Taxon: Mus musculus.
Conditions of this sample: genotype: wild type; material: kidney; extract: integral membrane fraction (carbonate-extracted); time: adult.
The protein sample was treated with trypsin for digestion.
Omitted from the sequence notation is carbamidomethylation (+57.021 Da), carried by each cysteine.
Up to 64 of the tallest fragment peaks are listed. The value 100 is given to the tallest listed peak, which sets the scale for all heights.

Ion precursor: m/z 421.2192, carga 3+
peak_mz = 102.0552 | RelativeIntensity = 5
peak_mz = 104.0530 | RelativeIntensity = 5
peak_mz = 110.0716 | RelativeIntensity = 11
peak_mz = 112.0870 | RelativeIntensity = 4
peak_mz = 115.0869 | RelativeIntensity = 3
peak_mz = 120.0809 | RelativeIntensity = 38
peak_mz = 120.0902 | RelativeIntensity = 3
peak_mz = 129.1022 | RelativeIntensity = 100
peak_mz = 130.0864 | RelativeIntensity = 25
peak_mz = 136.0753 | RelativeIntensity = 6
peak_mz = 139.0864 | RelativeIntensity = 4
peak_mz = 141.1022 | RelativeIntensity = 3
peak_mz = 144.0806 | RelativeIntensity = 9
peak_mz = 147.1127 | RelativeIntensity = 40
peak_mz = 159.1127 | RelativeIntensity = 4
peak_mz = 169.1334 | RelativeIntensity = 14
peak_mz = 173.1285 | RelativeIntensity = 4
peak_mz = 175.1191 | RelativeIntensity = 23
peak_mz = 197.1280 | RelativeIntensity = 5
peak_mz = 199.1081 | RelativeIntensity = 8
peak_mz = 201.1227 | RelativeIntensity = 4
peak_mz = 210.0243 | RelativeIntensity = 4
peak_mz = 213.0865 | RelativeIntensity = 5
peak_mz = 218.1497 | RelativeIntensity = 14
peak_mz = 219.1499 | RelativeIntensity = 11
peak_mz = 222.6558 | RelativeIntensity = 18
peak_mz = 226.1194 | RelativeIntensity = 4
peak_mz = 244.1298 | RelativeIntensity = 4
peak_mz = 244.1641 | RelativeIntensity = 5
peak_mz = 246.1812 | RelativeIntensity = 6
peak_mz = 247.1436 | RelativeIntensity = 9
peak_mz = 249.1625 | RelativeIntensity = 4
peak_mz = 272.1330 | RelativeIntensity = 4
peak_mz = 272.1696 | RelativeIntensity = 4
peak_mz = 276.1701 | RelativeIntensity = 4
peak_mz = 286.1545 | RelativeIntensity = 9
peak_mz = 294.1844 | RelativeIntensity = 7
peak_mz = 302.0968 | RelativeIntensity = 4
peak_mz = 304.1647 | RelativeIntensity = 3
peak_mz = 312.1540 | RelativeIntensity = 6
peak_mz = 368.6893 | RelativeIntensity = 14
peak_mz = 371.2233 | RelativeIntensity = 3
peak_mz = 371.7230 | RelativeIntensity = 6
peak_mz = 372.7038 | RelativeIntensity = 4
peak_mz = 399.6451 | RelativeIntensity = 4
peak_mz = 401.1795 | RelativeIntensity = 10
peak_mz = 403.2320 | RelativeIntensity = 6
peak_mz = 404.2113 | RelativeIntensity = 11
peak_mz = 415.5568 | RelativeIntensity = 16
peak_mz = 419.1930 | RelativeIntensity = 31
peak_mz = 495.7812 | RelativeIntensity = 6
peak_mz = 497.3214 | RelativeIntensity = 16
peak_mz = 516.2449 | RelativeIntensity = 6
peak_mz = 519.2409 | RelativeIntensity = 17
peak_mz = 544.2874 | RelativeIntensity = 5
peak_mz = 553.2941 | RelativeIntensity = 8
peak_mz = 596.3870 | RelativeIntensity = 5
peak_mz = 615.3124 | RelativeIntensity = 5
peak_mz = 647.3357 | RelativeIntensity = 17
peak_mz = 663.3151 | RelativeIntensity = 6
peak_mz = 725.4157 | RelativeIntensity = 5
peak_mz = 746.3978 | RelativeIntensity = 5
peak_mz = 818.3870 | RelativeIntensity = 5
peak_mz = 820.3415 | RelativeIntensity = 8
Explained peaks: 147.1127 -> y(1) | 218.1497 -> y(2) | 404.2113 -> y(4) | 519.2409 -> y(5) | 647.3357 -> y(6) | 746.3978 -> y(7) | 304.1647 -> b(2) | 419.1930 -> b(3) | 516.2449 -> b(4) | 615.3124 -> b(5) | 129.1022 -> y(1)-H2O | 130.0864 -> y(1)-NH3 | 201.1227 -> y(2)-NH3 | 286.1545 -> b(2)-H2O | 401.1795 -> b(3)-H2O | 276.1701 -> a(2) | 302.0968 -> int. DGE | 312.1540 -> int. DPV | 102.0552 -> imm E | 120.0809 -> imm F
Proposed peptide: (+27.99)-FKDPVKDGEAK
Estimated probability: 85%
Calculated monoisotopic mass: 1260.6350 Da; Precursor mass error: +0.6 ppm; Backbone bonds with an ion: 8 of 10; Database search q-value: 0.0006; Protein: V-type proton ATPase catalytic subunit A (Atp6v1a, P50516); Residues: 586-596; Observed mass: 1260.636 Da